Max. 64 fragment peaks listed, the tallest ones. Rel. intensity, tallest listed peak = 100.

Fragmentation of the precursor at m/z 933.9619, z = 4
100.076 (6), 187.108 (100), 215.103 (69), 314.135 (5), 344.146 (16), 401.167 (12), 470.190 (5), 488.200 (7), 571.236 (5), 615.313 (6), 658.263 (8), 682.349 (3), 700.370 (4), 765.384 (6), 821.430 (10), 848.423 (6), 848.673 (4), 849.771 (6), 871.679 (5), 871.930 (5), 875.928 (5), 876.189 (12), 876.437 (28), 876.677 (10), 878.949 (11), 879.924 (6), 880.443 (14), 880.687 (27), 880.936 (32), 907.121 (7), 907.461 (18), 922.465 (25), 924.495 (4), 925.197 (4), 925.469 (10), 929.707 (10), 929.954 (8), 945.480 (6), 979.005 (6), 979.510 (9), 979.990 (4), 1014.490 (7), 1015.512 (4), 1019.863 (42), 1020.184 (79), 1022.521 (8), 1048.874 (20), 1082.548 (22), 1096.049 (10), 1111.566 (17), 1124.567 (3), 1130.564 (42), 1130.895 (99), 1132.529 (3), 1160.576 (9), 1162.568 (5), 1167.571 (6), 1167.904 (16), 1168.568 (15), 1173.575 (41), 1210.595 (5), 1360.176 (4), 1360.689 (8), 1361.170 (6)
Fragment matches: y11++ 615.313 | y14++ 821.430 | y15++ 878.949 | y16++ 922.465 | y17++ 979.005 | y18++ 1022.521 | y19++ 1096.049 | y20++ 1160.576 | y22+++ 849.771 | y24++ 1360.176 | y24+++ 907.121 | y27+++ 1019.863 | y28+++ 1048.874 | y29+++ 1082.548 | y30+++ 1111.566 | y31+++ 1130.564 | y32+++ 1173.575 | b2 215.103 | b3 344.146 | b4 401.167 | b5 488.200 | b5-H2O 470.190 | b6-H2O 571.236 | b7-H2O 658.263 | a2 187.108 | parent-NH3++++ 929.707 | y24+++ isotope 907.461 | parent-NH3++++ isotope 929.954 | y17++ isotope 979.510 | y31+++ isotope 1130.895 | y24++ isotope 1360.689
Best match: DVEGSTSPQIGDKVEFSISDKQRPGQ[Deamidated]QVATC[Carbamidomethyl]VRL (0.40) / DVEGSTSPQIGDKVEFSISDKQRPGQQ[Deamidated]VATC[Carbamidomethyl]VRL (0.40) / DVEGSTSPQIGDKVEFSISDKQ[Deamidated]RPGQQVATC[Carbamidomethyl]VRL (0.10)
Protein: Cold shock domain-containing protein E1 (CSDE1, O75534) | Species: Homo sapiens | Measured neutral mass: 3731.818 Da

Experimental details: The sample material stems from Homo sapiens. The method of fragmentation was HCD.